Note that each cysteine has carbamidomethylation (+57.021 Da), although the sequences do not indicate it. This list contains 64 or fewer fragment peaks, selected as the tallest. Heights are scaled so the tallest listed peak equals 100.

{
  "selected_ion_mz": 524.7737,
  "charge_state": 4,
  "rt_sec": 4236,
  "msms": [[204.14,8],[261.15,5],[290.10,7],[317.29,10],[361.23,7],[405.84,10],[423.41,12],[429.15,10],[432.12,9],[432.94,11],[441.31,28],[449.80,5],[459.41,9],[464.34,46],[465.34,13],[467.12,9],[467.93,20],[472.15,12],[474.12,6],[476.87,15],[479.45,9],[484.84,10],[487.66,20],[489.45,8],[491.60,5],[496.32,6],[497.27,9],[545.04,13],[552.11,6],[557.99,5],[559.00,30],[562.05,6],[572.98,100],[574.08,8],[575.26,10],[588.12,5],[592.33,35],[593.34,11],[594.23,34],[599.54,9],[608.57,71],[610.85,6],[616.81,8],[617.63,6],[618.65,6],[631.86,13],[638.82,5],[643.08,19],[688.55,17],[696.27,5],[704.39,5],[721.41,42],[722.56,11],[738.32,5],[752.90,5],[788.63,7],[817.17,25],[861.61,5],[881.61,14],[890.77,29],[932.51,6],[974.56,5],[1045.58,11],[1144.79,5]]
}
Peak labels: y2 = 204.14; y3 = 317.29; y4 = 464.34; y5 = 592.33; y6 = 721.41; y6^2 = 361.23; y7^2 = 441.31; y8^2 = 476.87; y10^2 = 562.05; b2 = 261.15; b8 = 974.56; b9 = 1045.58; b10 = 1144.79; b10^2 = 572.98; b11^2 = 608.57; b12^2 = 688.55; b13^2 = 752.90; b14^2 = 817.17; b15^2 = 890.77; y5-NH3 = 575.26; y6-NH3 = 704.39; b11-H2O^2 = 599.54; b15-H2O^2 or y7 = 881.61; y4 13C = 465.34; y5 13C = 593.34; y6 13C = 722.56
Peptide matches: {"IM(+15.99)TEKELLAVACEQFLGK": "99%"}
Mods: oxidation on M2 | Error: -1.7 ppm | Explained intensity: 59% | Bonds covered: 10 of 17 | Residues the ladder does not order: I1-M2, T3-L8, G17-K18

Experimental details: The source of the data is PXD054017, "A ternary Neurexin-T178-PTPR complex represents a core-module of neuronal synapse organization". The study's record names Mus musculus and Rattus norvegicus. Conditions of this sample: material: brain membrane fraction; treatment: affinity purification with anti-TAFA2; method: Orbitrap Elite, CID top10. Protease for the digest: trypsin. Ion dissociation was performed by CID. Expect fragment mass errors of up to 0.5 m/z.